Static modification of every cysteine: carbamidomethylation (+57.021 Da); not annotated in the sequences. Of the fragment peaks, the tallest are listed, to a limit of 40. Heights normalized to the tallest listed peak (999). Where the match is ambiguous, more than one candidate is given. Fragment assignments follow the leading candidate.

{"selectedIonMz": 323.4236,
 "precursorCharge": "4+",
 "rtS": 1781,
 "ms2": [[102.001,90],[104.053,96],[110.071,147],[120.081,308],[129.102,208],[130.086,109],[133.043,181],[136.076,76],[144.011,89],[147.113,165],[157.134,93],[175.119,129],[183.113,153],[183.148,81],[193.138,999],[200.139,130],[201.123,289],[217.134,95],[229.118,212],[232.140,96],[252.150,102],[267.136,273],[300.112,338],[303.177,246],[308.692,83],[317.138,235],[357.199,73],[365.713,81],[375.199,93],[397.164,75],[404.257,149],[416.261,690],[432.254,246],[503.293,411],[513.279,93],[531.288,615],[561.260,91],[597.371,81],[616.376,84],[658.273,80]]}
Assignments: 120.081 imm F, 129.102 y1-H2O+, 130.086 y1-NH3+, 133.043 a1+, 147.113 y1+, 252.150 y4++, 300.112 b2-NH3+, 308.692 y5++, 317.138 b2+, 357.199 y6-NH3++, 365.713 y6++, 397.164 b3-NH3+, 432.254 y3+, 503.293 y4+, 561.260 b4+, 616.376 y5+, 658.273 b5-NH3+
Proposed peptide: CRPFNLAERK (confidence 0.99)
Modifications: only the fixed ones; Precursor error: -0.8 ppm; Explained intensity: 36%; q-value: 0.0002; Protein match: Kinesin-like protein KIF11 (KIF11, P52732); Protein positions: 25-34; Species: Homo sapiens; Precursor neutral mass: 1289.665 Da; Order not shown by the fragments: C1-R2, P3-F4, E8-R9

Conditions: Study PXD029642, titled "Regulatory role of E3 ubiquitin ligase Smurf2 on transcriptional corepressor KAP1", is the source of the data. Organism(s): Homo sapiens. The sample: strain: HEK293T; material: cells; genotype: FLAG-KAP1 overexpression. Enzyme used for proteolysis: trypsin. Note that the data were acquired on Q Exactive with HCD fragmentation.